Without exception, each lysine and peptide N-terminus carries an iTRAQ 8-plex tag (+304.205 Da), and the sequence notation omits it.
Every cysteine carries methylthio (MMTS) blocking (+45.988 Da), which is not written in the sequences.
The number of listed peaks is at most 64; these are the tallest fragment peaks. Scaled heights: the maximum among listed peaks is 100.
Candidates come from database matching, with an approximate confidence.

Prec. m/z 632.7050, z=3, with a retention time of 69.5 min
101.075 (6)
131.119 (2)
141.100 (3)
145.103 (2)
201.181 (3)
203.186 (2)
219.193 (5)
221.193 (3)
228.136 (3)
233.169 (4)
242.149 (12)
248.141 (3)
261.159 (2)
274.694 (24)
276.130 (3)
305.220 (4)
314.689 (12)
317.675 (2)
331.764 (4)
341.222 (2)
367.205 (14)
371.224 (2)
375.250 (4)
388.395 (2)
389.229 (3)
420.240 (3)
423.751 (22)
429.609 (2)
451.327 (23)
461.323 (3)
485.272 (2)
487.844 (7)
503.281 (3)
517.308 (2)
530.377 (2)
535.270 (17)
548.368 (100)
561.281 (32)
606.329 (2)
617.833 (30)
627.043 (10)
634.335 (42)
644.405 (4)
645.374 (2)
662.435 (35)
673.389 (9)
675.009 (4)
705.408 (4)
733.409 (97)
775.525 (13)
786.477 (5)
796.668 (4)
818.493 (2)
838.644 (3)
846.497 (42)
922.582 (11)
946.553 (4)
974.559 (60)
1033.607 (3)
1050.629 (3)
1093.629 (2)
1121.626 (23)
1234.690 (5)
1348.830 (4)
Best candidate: DDVVIQFLNPK (99%)
Chemical formula: C73[13C]14H142N20[15N]2O24; Error: -2.4 ppm; Matched intensity: 74%; Backbone bonds with an ion: 10 of 10; Precursor neutral mass: 1895.093 Da
Fragment assignments:
101.075 → immonium Q
228.136 → internal LN
233.169 → internal FL-CO
242.149 → internal IQ
261.159 → internal FL
274.694 → y2²⁺
305.220 → cleaved tag
341.222 → internal VIQ
389.229 → internal IQF
420.240 → b1
451.327 → y1
517.308 → y6-NH3²⁺
535.270 → b2
548.368 → y2
606.329 → a3
627.043 → precursor-NH3³⁺
634.335 → b3
644.405 → y3-H2O
645.374 → y3-NH3
662.435 → y3
705.408 → a4
733.409 → b4
775.525 → y4
818.493 → a5
846.497 → b5
922.582 → y5
946.553 → a6
974.559 → b6
1033.607 → y6-NH3
1050.629 → y6
1093.629 → a7
1121.626 → b7
1234.690 → b8

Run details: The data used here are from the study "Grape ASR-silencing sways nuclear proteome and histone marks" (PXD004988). The biological material was derived from Vitis vinifera. Sample details: strain: 41B embryogenic cell line; material: nuclei of embryogenic suspension cells; medium: half-strength MS medium with glycerol, maltose and naphthoxyacetic acid; extract: NaCl fraction (nucleosolic proteins); itraq mix: wild type (4 channels) and VvMSA-RNAi (4 channels). Proteins were cut into peptides with trypsin. The peptides were measured on LTQ Orbitrap Velos.